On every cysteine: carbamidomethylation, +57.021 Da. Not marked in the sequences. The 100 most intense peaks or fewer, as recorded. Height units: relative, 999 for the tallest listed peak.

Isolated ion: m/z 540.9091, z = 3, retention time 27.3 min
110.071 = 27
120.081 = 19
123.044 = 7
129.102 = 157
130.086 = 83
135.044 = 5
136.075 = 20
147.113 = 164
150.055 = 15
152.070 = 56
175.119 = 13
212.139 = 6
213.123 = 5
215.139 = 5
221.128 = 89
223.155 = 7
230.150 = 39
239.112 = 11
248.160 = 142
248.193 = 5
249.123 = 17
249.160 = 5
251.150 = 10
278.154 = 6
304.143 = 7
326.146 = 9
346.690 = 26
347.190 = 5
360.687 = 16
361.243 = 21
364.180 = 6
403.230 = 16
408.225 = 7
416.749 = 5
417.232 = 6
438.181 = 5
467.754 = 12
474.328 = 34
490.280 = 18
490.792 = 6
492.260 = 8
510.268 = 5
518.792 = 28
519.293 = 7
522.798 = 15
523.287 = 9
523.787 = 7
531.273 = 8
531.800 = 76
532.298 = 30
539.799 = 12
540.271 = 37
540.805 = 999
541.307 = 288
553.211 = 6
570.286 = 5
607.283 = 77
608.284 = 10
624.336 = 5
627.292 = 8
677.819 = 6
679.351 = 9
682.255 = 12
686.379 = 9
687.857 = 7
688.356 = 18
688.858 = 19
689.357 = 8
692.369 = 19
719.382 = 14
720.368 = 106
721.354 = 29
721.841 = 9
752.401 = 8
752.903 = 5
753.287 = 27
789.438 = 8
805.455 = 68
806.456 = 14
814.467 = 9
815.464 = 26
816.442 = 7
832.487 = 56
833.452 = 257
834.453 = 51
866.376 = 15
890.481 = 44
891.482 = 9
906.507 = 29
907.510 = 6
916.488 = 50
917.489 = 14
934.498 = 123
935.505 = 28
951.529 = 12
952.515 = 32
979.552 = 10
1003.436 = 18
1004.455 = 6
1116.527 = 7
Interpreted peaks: none made
Top candidate: no confident match
Precursor neutral mass: 1619.705 Da

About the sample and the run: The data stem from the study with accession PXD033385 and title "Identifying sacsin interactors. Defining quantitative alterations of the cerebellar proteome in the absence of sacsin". Organisms in this study: Homo sapiens and Mus musculus. Experimental condition: strain: C57BL/6; material: cerebellum; genotype: wild type; extract: whole tissue lysate (8 M urea); method: Orbitrap Exploris 480. The enzyme used for digestion was trypsin. Method used for fragmentation: HCD.